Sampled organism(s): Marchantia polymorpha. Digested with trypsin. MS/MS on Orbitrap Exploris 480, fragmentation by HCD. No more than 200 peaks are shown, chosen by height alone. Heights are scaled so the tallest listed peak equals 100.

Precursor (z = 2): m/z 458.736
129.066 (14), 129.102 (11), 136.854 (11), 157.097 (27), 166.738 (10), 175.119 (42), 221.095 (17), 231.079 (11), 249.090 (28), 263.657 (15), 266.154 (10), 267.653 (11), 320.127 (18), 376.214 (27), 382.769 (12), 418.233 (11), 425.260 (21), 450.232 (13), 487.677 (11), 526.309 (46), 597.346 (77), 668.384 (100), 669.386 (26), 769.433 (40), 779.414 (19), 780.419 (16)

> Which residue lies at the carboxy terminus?
R, arginine.

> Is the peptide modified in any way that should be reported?
Yes. Modification entry: oxidation on M1.

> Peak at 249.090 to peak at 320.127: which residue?
The separation is 71.037, consistent with alanine (A) at residue mass 71.037.

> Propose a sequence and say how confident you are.
M[+15.9949]TAATHIR (confidence 0.99)

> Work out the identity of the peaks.
175.119 -> y1 | 425.260 -> y3 | 526.309 -> y4 | 263.657 -> y4^2 | 597.346 -> y5 | 668.384 -> y6 | 769.433 -> y7 | 249.090 -> b2 | 320.127 -> b3 | 376.214 -> y7-H2O^2 | 231.079 -> b2-H2O | 221.095 -> a2 | 669.386 -> y6 13C

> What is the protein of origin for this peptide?
Protein kinase domain-containing protein (AXG93_3472s1050, A0A176WMV7), residues 194 to 201.